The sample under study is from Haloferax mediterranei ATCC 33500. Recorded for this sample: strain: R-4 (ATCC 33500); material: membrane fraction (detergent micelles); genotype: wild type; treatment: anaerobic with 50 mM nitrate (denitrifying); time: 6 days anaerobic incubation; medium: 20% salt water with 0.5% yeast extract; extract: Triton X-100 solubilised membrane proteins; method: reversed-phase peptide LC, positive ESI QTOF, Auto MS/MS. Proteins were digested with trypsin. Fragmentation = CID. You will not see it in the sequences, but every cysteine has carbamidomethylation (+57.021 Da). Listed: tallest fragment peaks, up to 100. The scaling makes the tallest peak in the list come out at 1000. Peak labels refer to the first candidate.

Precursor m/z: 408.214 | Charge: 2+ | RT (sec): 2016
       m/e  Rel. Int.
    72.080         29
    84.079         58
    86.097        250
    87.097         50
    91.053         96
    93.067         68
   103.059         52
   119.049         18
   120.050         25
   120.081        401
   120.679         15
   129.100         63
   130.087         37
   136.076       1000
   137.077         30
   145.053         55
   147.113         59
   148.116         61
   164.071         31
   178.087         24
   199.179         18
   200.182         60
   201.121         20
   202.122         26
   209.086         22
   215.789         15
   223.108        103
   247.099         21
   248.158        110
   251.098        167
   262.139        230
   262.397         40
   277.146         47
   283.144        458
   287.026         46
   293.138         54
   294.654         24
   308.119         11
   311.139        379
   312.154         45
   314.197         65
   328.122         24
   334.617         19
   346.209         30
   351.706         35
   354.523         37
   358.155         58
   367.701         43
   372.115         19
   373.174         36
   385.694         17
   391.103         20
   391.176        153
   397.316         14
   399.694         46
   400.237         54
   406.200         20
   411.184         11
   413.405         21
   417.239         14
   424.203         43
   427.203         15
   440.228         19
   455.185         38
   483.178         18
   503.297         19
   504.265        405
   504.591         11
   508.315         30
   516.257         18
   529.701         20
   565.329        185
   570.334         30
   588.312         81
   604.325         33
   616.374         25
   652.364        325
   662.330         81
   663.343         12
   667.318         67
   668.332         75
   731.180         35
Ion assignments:
84.079,immonium K-NH3
86.097,immonium L/I
120.081,immonium F
129.100,y1-H2O
130.087,y1-NH3
136.076,immonium Y
137.077,immonium Y 13C
147.113,y1
223.108,a2
248.158,y2
251.098,b2
308.119,b3
399.694,prec-NH3^2
455.185,b4
508.315,y4
565.329,y5
652.364,y6
Ranking:
* YSGFITK (confidence 90%)
Mods: none | Molecular formula: C39H58N8O11 | Share of listed intensity explained: 44% | Bond coverage: 6 of 6 | From protein: Signal peptidase (sec11, I3R0I7) | Position in protein: 173-179 | Observed mass: 814.413 Da | Stretches of unproven order: none